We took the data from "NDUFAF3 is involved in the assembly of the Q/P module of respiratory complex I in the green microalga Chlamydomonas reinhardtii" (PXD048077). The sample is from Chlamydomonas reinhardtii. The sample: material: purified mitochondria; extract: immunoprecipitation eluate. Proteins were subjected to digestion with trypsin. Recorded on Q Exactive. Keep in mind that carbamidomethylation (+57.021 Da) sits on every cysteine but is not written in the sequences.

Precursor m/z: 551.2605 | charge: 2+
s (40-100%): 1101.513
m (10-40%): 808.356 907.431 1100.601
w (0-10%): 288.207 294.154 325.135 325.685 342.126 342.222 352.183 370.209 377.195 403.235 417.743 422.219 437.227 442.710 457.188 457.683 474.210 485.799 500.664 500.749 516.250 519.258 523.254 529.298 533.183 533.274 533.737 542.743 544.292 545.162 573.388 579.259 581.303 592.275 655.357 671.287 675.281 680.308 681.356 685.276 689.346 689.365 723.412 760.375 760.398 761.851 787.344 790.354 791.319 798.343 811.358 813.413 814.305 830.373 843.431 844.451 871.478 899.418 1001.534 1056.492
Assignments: [(294.154, "b3+"), (377.195, "y3+"), (422.219, "b4+"), (474.210, "y4-H2O+"), (523.254, "b5+"), (542.743, "p-NH3++"), (579.259, "y5+"), (592.275, "b6-H2O+"), (680.308, "y6+"), (790.354, "y7-H2O+"), (808.356, "y7+"), (907.431, "y8+"), (1101.513, "p+")]
Leading candidate: GHVQTSDAMR [40%] / GHM[+15.9949]AANTDIR [20%]